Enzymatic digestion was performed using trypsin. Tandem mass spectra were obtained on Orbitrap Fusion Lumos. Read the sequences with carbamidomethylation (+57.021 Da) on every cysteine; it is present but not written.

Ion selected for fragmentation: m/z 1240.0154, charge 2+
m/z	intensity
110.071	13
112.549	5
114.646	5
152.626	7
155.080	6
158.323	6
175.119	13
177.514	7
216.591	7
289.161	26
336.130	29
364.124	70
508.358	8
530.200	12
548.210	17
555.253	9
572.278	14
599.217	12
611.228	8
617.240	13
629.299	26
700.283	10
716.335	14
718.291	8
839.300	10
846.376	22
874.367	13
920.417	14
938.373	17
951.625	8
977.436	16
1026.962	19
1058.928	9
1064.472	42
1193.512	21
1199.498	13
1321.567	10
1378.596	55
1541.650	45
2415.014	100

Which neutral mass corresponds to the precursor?
By the relation M = (m/z − 1.00728) × 2, M is 2478.016 Da.

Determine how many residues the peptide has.
The peptide has 24 residues.

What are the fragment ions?
110.071 immonium H
155.080 int(GP)
175.119 y1
289.161 y2
336.130 a3
364.124 b3
530.200 b5-H2O
548.210 b5
555.253 y5-NH3
572.278 y5
617.240 b6-H2O
629.299 y6
716.335 y7
839.300 b8
846.376 y8-NH3
874.367 b9-CH4SO
920.417 y9
938.373 b9
977.436 y10
1064.472 y11
1193.512 y12
1321.567 y13
1378.596 y14
1541.650 y15

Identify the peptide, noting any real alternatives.
(-17.03)-QDHPSSM(+15.99)GVYGQESGGFSGPGENR [very high]

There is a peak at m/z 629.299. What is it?
m/z 629.299, ion y6, the last 6 residues (GPGENR), charge 1+.

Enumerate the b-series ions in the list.
b3, b5, b8 and b9.

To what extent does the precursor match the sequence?
Taking 1240.0144 as the calculated m/z, the error equals +0.8 ppm.